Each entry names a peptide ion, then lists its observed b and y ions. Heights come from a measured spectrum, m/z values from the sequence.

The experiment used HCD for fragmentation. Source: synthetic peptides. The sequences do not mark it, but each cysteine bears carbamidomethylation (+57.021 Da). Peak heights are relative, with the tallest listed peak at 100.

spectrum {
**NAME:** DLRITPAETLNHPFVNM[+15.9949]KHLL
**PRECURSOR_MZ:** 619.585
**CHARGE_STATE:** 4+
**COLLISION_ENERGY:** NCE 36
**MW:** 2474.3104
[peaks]
132.102 [42] (y1)
229.118 [15] (b2)
245.186 [13] (y2)
300.179 [21] (b5^2)
348.706 [13] (b6^2)
382.245 [26] (y3)
385.219 [18] (b3)
498.303 [17] (b4)
510.340 [7] (y4)
557.807 [16] (y9^2)
599.351 [100] (b5)
626.337 [11] (y10^2)
657.375 [9] (y5)
683.358 [11] (y11^2)
739.900 [7] (y12^2)
767.441 [42] (b7)
771.418 [18] (y6)
790.424 [16] (y13^2)
854.946 [9] (y14^2)
870.487 [7] (y7)
896.484 [17] (b8)
997.531 [14] (b9)
1114.608 [15] (y9)
}

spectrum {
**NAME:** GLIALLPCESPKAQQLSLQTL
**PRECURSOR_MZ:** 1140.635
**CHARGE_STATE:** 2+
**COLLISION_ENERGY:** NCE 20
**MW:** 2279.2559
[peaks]
284.197 [6] (b3)
355.234 [24] (b4)
361.208 [16] (y3)
468.318 [83] (b5)
474.292 [4] (y4)
561.324 [10] (y5)
581.402 [100] (b6)
674.408 [4] (y6)
802.467 [5] (y7)
803.935 [3] (b15^2)
850.438 [27] (y15^2)
860.477 [3] (b16^2)
903.993 [3] (b17^2)
906.980 [11] (y16^2)
960.535 [4] (b18^2)
963.522 [2] (y17^2)
967.528 [7] (b9)
999.040 [4] (y18^2)
1024.564 [22] (b19^2)
1054.560 [8] (b10)
1075.088 [17] (b20^2)
1226.710 [11] (y11)
1313.742 [7] (y12)
1350.745 [2] (b13)
1442.785 [3] (y13)
1478.804 [4] (b14)
1606.862 [4] (b15)
1699.868 [95] (y15)
1719.946 [8] (b16)
1806.978 [4] (b17)
1812.952 [8] (y16)
1920.062 [6] (b18)
}

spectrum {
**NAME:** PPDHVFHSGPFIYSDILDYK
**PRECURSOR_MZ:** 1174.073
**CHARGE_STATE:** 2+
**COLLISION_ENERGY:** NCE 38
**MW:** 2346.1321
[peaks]
147.113 [36] (y1)
310.140 [33] (b3)
310.176 [100] (y2)
425.203 [28] (y3)
447.199 [48] (b4)
536.254 [23] (b10^2)
538.287 [30] (y4)
546.267 [35] (b5)
609.788 [76] (b11^2)
651.371 [15] (y5)
666.330 [56] (b12^2)
693.336 [29] (b6)
747.862 [6] (b13^2)
830.394 [32] (b7)
848.891 [43] (b15^2)
853.430 [20] (y7)
917.426 [18] (b8)
974.448 [16] (b9)
1218.569 [8] (b11)
1331.653 [8] (b12)
}

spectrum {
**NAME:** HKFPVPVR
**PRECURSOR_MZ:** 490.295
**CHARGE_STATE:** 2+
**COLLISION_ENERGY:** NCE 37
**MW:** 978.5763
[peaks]
175.119 [42] (y1)
266.161 [26] (b2)
371.240 [20] (y3)
413.230 [6] (b3)
470.309 [3] (y4)
567.361 [84] (y5)
714.430 [100] (y6)
842.525 [30] (y7)
}

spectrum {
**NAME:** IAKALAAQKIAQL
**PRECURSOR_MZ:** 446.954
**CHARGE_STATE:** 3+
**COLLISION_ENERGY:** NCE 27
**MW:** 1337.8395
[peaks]
132.102 [100] (y1)
185.128 [45] (b2)
249.176 [4] (b5^2)
260.160 [11] (y2)
284.694 [16] (b6^2)
313.223 [17] (b3)
320.213 [13] (b7^2)
331.198 [6] (y3)
350.721 [4] (y6^2)
384.261 [52] (b4)
386.240 [4] (y7^2)
444.282 [3] (y4)
448.290 [19] (b9^2)
497.345 [36] (b5)
504.832 [25] (b10^2)
540.350 [39] (b11^2)
568.382 [73] (b6)
572.377 [31] (y5)
577.866 [17] (y11^2)
604.380 [27] (b12^2)
613.385 [30] (y12^2)
639.419 [32] (b7)
700.435 [22] (y6)
767.477 [29] (b8)
771.472 [14] (y7)
842.509 [5] (y8)
895.572 [21] (b9)
1008.656 [2] (b10)
1026.631 [3] (y10)
1079.693 [3] (b11)
}

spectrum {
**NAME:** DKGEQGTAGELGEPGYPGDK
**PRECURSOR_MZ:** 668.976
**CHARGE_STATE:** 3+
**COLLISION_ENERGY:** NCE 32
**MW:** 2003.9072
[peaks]
147.113 [5] (y1)
244.129 [4] (b2)
262.140 [3] (y2)
301.151 [2] (b3)
319.161 [4] (y3)
358.664 [2] (b7^2)
367.179 [60] (y7^2)
394.183 [1] (b8^2)
416.214 [78] (y4)
422.693 [2] (b9^2)
430.193 [4] (b4)
487.215 [6] (b10^2)
516.753 [1] (y10^2)
543.757 [2] (b11^2)
558.252 [5] (b5)
572.267 [3] (b12^2)
579.277 [7] (y5)
615.273 [3] (b6)
636.299 [14] (y6)
716.321 [5] (b7)
733.352 [100] (y7)
787.358 [7] (b8)
788.368 [2] (y16^2)
844.380 [13] (b9)
862.394 [5] (y8)
919.416 [27] (y9)
945.447 [2] (y19^2)
973.422 [34] (b10)
1032.500 [5] (y10)
1086.506 [6] (b11)
1143.528 [6] (b12)
1272.570 [7] (b13)
}

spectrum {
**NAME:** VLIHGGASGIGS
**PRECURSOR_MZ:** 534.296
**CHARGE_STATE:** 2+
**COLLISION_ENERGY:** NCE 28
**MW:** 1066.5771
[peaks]
106.050 [25] (y1)
163.071 [89] (y2)
213.160 [8] (b2)
276.155 [5] (y3)
326.244 [1] (b3)
333.177 [2] (y4)
368.211 [1] (b8^2)
396.722 [13] (b9^2)
420.209 [2] (y5)
453.264 [5] (b10^2)
463.303 [8] (b4)
481.775 [5] (b11^2)
491.246 [1] (y6)
520.324 [4] (b5)
577.346 [3] (b6)
605.289 [1] (y8)
648.383 [12] (b7)
735.415 [9] (b8)
742.348 [2] (y9)
792.436 [100] (b9)
855.432 [5] (y10)
905.520 [72] (b10)
962.542 [11] (b11)
}

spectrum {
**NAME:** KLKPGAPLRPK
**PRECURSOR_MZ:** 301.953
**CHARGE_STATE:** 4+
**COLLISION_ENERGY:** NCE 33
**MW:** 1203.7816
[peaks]
147.113 [8] (y1)
204.139 [2] (y5^3)
242.186 [12] (b2)
244.166 [20] (y2)
257.179 [2] (y4^2)
279.176 [7] (y8^3)
305.705 [64] (y5^2)
341.224 [5] (y6^2)
400.267 [25] (y3)
418.261 [16] (y8^2)
481.319 [6] (b9^2)
482.309 [32] (y9^2)
513.351 [68] (y4)
610.404 [100] (y5)
681.441 [20] (y6)
738.462 [80] (y7)
835.515 [5] (y8)
}

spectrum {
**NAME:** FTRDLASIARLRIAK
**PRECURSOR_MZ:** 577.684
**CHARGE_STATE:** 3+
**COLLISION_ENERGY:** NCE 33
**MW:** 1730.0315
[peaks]
147.113 [100] (y1)
218.150 [14] (y2)
249.123 [11] (b2)
331.234 [7] (y3)
396.206 [8] (b7^2)
405.224 [15] (b3)
514.340 [8] (y9^2)
520.251 [32] (b4)
549.859 [7] (y10^2)
600.419 [10] (y5)
606.401 [47] (y11^2)
633.336 [13] (b5)
663.914 [45] (y12^2)
700.910 [9] (b12^2)
704.373 [14] (b6)
791.405 [39] (b7)
904.489 [12] (b8)
}

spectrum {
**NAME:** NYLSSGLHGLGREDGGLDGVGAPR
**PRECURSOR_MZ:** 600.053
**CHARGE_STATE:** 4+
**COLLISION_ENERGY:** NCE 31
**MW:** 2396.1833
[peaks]
175.119 [14] (y1)
272.172 [10] (y2)
278.114 [23] (b2)
343.209 [4] (y3)
391.198 [14] (b3)
400.230 [82] (y4)
478.230 [2] (b4)
499.299 [6] (y5)
554.948 [26] (y17^3)
556.320 [26] (y6)
571.775 [3] (y12^2)
592.643 [3] (y18^3)
611.650 [8] (y19^3)
622.283 [4] (b6)
640.661 [20] (y20^3)
669.672 [100] (y21^3)
671.347 [16] (y7)
678.337 [14] (y14^2)
707.366 [71] (y22^3)
734.879 [7] (y15^2)
735.367 [8] (b7)
750.365 [5] (b14^2)
761.721 [10] (y23^3)
763.390 [52] (y16^2)
778.876 [6] (b15^2)
831.919 [27] (y17^2)
872.426 [3] (b8)
888.461 [5] (y18^2)
898.474 [13] (y10)
916.972 [5] (y19^2)
921.442 [5] (b18^2)
949.953 [15] (b19^2)
960.488 [9] (y20^2)
1004.004 [9] (y21^2)
1013.501 [3] (y11)
}

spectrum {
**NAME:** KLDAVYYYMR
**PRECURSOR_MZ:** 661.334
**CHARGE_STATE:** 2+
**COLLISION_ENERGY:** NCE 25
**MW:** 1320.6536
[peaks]
175.119 [9] (y1)
242.186 [22] (b2)
306.159 [4] (y2)
357.213 [25] (b3)
428.250 [11] (b4)
469.223 [10] (y3)
527.319 [31] (b5)
597.287 [1] (y9^2)
632.286 [23] (y4)
690.382 [11] (b6)
795.349 [73] (y5)
853.445 [5] (b7)
894.418 [33] (y6)
965.455 [38] (y7)
1016.509 [3] (b8)
1080.482 [100] (y8)
1147.549 [4] (b9)
1193.566 [61] (y9)
}

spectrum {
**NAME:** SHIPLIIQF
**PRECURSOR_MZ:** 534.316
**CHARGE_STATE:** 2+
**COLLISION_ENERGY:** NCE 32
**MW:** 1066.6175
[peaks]
166.086 [29] (y1)
225.098 [39] (b2)
294.145 [15] (y2)
338.182 [100] (b3)
435.235 [3] (b4)
548.319 [52] (b5)
661.403 [93] (b6)
774.487 [23] (b7)
}

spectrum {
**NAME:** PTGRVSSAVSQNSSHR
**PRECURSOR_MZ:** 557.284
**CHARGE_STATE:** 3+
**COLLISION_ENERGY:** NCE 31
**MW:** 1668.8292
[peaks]
175.119 [21] (y1)
312.178 [12] (y2)
378.704 [79] (b8^2)
408.191 [56] (y7^2)
428.238 [46] (b9^2)
471.754 [24] (b10^2)
486.242 [40] (y4)
493.244 [18] (y9^2)
535.783 [23] (b11^2)
598.331 [12] (b6)
600.285 [87] (y5)
728.343 [40] (y6)
756.400 [94] (b8)
786.896 [48] (y15^2)
815.375 [100] (y7)
855.468 [58] (b9)
914.444 [16] (y8)
942.500 [20] (b10)
}